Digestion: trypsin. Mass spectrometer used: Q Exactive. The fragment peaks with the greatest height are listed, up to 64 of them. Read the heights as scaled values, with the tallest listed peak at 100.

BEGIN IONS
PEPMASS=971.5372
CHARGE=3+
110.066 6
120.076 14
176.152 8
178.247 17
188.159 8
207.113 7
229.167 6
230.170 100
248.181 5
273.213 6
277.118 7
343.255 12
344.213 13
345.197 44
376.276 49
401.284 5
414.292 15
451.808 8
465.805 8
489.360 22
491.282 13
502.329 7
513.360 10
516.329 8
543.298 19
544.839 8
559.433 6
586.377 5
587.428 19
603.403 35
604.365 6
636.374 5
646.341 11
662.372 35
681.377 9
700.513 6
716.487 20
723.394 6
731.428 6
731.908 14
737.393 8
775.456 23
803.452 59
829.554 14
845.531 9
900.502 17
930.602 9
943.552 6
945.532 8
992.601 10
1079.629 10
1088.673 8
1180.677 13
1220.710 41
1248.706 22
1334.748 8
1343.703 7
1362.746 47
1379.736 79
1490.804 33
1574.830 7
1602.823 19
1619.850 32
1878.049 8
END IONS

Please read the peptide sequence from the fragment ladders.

The neutral mass is 2911.590 Da for the 3+ precursor at m/z 971.5372.

y ions in order from the C-terminus, measured from water plus a proton (19.018):
y1 376.276: +357.258 = K(+229.16)
y2 489.360: +113.084 = L/I
y3 603.403: +114.043 = N
y4 716.487: +113.084 = L/I
y5 845.531: +129.044 = E
y6 992.601: +147.070 = F
y7 1079.629: +87.028 = S
y8 1180.677: +101.048 = T
Gap from the last y ion to MH+: 1731.92 = unidentified residues

The b ions, taken from the N-terminus, build up from a proton (1.007):
b1 587.428: +586.421 = K(+229.16) with the terminal +229.16
b2 700.513: +113.085 = L/I
b3 829.554: +129.041 = E
b4 930.602: +101.048 = T
b6 1088.673: +158.071 = a gap consistent with A + S, or G + T
b7 1248.706: +160.033 = C(+57.02)
b8 1362.746: +114.040 = N
b9 1490.804: +128.058 = Q
b10 1619.850: +129.046 = E

b 1619.850 plus y 1180.677 differs from the neutral mass plus two protons by 113.08 = L/I

Putting the steps together: (+229.16)-K(+229.16)LET<158.071>C(+57.02)NQELTSFELNLK(+229.16). This is not a full sequence. I and L are not distinguished.

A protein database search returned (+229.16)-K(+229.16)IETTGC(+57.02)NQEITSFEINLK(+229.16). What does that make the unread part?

- TG: calculated 158.069, observed 158.071
Its calculated mass is 2911.593 Da, and the precursor gives 2911.590.

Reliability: 99%
Annotated peaks:
  230.170 intact tag
  376.276 y1
  465.805 b4 2+
  489.360 y2
  516.329 b5 2+
  544.839 b6 2+
  559.433 a1
  586.377 y3-NH3
  587.428 b1
  603.403 y3
  700.513 b2
  716.487 y4
  737.393 b9-NH3 2+
  829.554 b3
  845.531 y5
  930.602 b4
  992.601 y6
  1079.629 y7
  1088.673 b6
  1180.677 y8
  1220.710 a7
  1248.706 b7
  1334.748 a8
  1362.746 b8
  1490.804 b9
  1602.823 b10-NH3
  1619.850 b10